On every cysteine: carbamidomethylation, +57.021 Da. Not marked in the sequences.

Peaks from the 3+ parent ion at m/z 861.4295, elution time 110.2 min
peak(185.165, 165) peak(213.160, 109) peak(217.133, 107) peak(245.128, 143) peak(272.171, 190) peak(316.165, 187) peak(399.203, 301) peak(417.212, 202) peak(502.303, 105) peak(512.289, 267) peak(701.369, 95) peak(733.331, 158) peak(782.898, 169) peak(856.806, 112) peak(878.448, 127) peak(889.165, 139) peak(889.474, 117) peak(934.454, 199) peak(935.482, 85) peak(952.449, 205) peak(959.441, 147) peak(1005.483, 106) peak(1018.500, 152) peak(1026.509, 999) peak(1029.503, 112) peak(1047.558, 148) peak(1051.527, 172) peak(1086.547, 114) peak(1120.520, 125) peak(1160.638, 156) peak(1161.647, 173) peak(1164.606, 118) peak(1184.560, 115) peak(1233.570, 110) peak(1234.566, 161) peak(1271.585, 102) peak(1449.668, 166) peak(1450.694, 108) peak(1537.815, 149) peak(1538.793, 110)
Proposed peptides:
1. PFATIPSNESPLYLVNHGESGPVR with an M+1 precursor	strong, 90%
Formula: C116H177N31O36
Share of listed intensity explained: 49%
Bond coverage: 9 of 23
Protein match: Protein transport protein Sec24D (SEC24D, O94855)
Species: Homo sapiens
Precursor neutral mass: 2581.267 Da (M+1 peak)
Order taken from the database: P1-F2, P6-S7, N8-S10, P11-Y13, N16-R24
Identified fragments: 185.165 int LV-CO; 213.160 int LV; 217.133 a2; 245.128 b2; 316.165 b3; 399.203 b4-H2O; 417.212 b4; 512.289 b5-H2O; 934.454 y17++; 952.449 y9; 1026.509 y19++; 1051.527 y10; 1164.606 y11; 1537.815 y14

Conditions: Organism(s): Homo sapiens. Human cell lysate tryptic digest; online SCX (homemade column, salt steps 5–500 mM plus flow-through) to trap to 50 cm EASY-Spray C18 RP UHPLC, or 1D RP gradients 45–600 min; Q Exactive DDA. Experimental condition: run type: fraction series; material: cell lysate tryptic digest; method: 2D SCX-RP UHPLC-MS/MS, long gradients; fraction: SCX 500 mM salt step. Proteolysis was carried out with trypsin. Method used for fragmentation: HCD.